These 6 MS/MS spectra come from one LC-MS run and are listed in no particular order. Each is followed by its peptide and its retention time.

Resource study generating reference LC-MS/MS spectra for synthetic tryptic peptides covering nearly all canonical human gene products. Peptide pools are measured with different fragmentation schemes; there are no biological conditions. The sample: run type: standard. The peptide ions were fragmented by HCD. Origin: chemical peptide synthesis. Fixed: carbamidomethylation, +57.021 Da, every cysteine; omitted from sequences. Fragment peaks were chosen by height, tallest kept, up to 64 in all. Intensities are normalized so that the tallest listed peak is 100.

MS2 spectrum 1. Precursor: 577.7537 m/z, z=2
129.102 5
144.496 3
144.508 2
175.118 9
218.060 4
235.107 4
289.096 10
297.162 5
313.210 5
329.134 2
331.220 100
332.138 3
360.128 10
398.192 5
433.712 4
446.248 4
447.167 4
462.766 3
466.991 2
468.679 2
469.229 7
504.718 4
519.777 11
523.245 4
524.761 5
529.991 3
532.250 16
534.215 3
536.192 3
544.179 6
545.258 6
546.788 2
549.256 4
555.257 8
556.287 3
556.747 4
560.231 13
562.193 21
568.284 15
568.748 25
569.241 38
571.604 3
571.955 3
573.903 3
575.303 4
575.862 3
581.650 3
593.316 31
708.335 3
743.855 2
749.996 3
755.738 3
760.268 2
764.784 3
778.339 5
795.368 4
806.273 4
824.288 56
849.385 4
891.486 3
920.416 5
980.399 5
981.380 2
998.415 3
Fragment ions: 331.220 -> y2, 824.288 -> b8, 569.241 -> p-NH3++, 593.316 -> y4, 568.748 -> p-H2O++, 562.193 -> b6, 289.096 -> b3, 175.118 -> y1, 469.229 -> y8++, 544.179 -> b6-H2O, 980.399 -> b9, 313.210 -> y2-H2O, 920.416 -> y8-NH3, 398.192 -> y6++, 447.167 -> b5, 446.248 -> y3, 575.303 -> y4-H2O, 433.712 -> y7++, 849.385 -> y7-NH3, 218.060 -> b2, 795.368 -> y6, 806.273 -> b8-H2O, 708.335 -> y5
Assignment: GCAASDFDRR
Conf.: almost certain
Competing matches: none found
RT (min): 16.1

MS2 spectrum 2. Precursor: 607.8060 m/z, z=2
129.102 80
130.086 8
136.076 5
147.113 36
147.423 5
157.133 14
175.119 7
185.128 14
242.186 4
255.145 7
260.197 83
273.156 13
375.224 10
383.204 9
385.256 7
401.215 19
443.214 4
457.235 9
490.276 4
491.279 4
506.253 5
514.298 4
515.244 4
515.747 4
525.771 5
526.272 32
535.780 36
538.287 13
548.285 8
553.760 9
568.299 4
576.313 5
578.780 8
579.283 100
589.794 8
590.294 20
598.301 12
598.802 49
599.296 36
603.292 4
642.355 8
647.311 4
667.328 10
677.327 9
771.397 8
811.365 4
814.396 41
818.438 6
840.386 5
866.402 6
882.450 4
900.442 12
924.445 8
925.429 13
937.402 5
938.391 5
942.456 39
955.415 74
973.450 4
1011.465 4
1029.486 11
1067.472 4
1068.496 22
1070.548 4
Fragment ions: 260.197 -> y2, 129.102 -> y1-H2O, 955.415 -> b8, 598.802 -> p-H2O++, 814.396 -> y6, 942.456 -> y7, 147.113 -> y1, 535.780 -> y8++, 599.296 -> p-NH3++, 1068.496 -> b9, 401.215 -> b4, 538.287 -> y4, 925.429 -> y7-NH3, 273.156 -> b3, 375.224 -> y3, 667.328 -> y5, 677.327 -> b6, 383.204 -> b4-H2O, 548.285 -> b5, 130.086 -> y1-NH3, 924.445 -> y7-H2O, 255.145 -> b3-H2O, 938.391 -> b8-NH3, 840.386 -> b7, 136.076 -> imm. Y, 937.402 -> b8-H2O, 242.186 -> y2-H2O, 1070.548 -> y8
Assignment: GSKQFEYDIK
Conf.: almost certain
Competing matches: none found
RT (min): 24.7

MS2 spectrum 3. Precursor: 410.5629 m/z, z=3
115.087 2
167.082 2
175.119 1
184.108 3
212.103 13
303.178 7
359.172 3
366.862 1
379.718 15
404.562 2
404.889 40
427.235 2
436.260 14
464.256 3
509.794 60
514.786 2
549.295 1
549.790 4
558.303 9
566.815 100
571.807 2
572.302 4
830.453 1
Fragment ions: 566.815 -> y9++, 509.794 -> y8++, 404.889 -> p-NH3+++, 379.718 -> y6++, 436.260 -> y7++, 212.103 -> b2, 558.303 -> y9-NH3++, 303.178 -> y2, 359.172 -> b3, 184.108 -> a2, 464.256 -> b8++, 404.562 -> p-H2O+++, 175.119 -> y1
Assignment: PNFLGIREQR
Conf.: almost certain
Competing matches: none found
RT (min): 30.6

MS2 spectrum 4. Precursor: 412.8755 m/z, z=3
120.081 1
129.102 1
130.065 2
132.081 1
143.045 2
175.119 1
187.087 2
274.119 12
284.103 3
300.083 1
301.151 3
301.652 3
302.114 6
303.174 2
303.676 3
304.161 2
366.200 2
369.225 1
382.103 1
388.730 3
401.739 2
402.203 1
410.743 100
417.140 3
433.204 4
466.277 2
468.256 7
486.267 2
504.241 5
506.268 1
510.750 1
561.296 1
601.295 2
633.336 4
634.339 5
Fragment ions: 410.743 -> y7++, 274.119 -> a2, 468.256 -> y8++, 302.114 -> b2, 417.140 -> b3, 284.103 -> b2-H2O, 401.739 -> y7-H2O++, 466.277 -> y4, 175.119 -> y1, 369.225 -> y3, 561.296 -> y9++
Assignment: DWDPRTPPPR
Conf.: almost certain
Competing matches: none found
Likely co-fragmented peptide: TLRDFPAEER (3+, m/z 411.88): 304.161 -> y2, 433.204 -> y3, 486.267 -> b4, 504.241 -> y4, 601.295 -> y5, 633.336 -> b5
RT (min): 23.5

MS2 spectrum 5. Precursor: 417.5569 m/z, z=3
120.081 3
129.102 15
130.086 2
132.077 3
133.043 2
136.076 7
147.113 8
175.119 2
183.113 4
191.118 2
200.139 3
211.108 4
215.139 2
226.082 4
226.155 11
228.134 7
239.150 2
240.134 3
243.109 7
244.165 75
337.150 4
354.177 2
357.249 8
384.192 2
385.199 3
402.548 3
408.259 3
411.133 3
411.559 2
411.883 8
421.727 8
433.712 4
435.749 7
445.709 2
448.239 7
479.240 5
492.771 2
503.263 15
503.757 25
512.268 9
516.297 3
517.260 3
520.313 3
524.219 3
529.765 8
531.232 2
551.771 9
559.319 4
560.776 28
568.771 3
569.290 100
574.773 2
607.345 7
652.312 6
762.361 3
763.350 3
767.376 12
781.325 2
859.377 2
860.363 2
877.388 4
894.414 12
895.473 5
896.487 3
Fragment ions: 569.290 -> y9++, 244.165 -> y2, 560.776 -> y9-NH3++, 503.757 -> y8-NH3++, 503.263 -> y8-H2O++, 129.102 -> y1-H2O, 894.414 -> b7, 767.376 -> y6, 226.155 -> y2-H2O, 512.268 -> y8++, 147.113 -> y1, 357.249 -> y3, 411.883 -> p-NH3+++, 136.076 -> imm. Y, 243.109 -> internal-NQ, 607.345 -> y5, 448.239 -> y7++, 228.134 -> b2, 895.473 -> y7, 877.388 -> b7-NH3, 211.108 -> b2-NH3, 520.313 -> y4, 411.133 -> internal-CSY, 200.139 -> a2, 524.219 -> internal-CSYI, 531.232 -> internal-NQKC, 130.086 -> y1-NH3, 384.192 -> y6++, 133.043 -> imm. C(cam)
Assignment: INQKCSYIPK
Conf.: almost certain
Competing matches: none found
RT (min): 19.3

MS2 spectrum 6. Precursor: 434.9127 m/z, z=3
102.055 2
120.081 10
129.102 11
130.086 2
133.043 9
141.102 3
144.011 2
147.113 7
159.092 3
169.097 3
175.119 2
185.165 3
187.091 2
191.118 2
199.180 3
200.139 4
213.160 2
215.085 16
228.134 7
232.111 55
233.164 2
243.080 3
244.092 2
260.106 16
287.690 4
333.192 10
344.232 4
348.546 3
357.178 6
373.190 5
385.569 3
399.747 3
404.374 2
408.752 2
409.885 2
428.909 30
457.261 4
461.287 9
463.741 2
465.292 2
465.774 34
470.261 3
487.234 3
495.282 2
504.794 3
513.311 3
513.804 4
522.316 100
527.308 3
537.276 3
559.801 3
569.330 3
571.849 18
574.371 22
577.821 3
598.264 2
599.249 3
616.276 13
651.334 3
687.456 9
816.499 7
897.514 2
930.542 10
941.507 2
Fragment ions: 522.316 -> y8++, 232.111 -> a2, 465.774 -> y7++, 428.909 -> p-H2O+++, 574.371 -> y4, 571.849 -> y9++, 260.106 -> b2, 616.276 -> b5, 129.102 -> y1-H2O, 930.542 -> y7, 333.192 -> y2, 133.043 -> a1, 687.456 -> y5, 461.287 -> y3, 147.113 -> y1, 816.499 -> y6, 228.134 -> internal-IN, 357.178 -> internal-INE, 373.190 -> b3, 513.804 -> y8-NH3++, 344.232 -> y5++, 457.261 -> y7-NH3++, 200.139 -> internal-IN-CO, 287.690 -> y4++, 487.234 -> b4, 185.165 -> internal-VI-CO, 348.546 -> y8+++, 470.261 -> internal-INEL, 159.092 -> imm. W, 513.311 -> y8-H2O++, 599.249 -> b5-NH3, 399.747 -> y6-H2O++, 130.086 -> y1-NH3, 244.092 -> internal-NE, 102.055 -> imm. E, 598.264 -> b5-H2O, 213.160 -> internal-VI, 408.752 -> y6++
Assignment: CVINELLKWK
Conf.: almost certain
Competing matches: none found
RT (min): 45.0